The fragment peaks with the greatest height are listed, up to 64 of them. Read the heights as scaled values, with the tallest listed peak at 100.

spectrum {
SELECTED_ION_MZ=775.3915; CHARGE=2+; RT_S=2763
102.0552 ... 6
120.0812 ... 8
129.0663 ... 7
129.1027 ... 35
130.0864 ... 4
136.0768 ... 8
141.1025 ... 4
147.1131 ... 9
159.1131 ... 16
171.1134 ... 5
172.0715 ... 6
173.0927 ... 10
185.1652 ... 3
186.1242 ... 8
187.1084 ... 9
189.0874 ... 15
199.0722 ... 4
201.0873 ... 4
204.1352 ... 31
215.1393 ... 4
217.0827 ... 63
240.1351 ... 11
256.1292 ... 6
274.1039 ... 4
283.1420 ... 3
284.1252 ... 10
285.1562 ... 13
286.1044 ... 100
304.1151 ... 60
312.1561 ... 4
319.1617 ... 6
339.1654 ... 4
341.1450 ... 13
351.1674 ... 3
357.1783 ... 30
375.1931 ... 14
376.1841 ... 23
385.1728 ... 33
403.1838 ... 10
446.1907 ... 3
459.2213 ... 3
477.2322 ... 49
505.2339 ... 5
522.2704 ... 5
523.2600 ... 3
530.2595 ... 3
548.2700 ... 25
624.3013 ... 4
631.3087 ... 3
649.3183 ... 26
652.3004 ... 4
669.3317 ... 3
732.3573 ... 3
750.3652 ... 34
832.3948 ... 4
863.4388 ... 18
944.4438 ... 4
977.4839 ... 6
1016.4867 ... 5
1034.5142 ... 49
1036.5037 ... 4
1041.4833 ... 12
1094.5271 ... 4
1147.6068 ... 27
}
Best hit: TDSVIGNLTTATGDGK 0.99
Modifications: none; Precursor error: +3.4 ppm; Intensity explained: 74%; Protein: Methyl-accepting chemotaxis protein (HMPREF9195_00703, A0AA87TFD2)
Peak annotations: 286.10 [b3-H2O], 217.08 [b2], 304.12 [b3], 477.23 [y5], 1034.51 [y11], 129.10 [y1-H2O], 750.37 [y8], 385.17 [b4-H2O], 204.14 [y2], 1147.61 [y12], 649.32 [y7], 548.27 [y6], 376.18 [y4], 189.09 [a2], 285.16 [internal IGN], 403.18 [b4], 173.09 [internal TA], 147.11 [y1], 187.11 [y2-NH3], 186.12 [y2-H2O], 319.16 [y3], 172.07 [internal GN], 171.11 [internal IG], 215.14 [internal LT], 130.09 [y1-NH3], 199.07 [b2-H2O], 274.10 [internal TGD], 459.22 [y5-H2O], 530.26 [y6-H2O], 631.31 [y7-H2O], 732.36 [y8-H2O]

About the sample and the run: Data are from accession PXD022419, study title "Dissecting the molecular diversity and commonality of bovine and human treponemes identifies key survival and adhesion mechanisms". Experimental condition: material: cell pellet. enzyme=trypsin. Instrument | Q Exactive.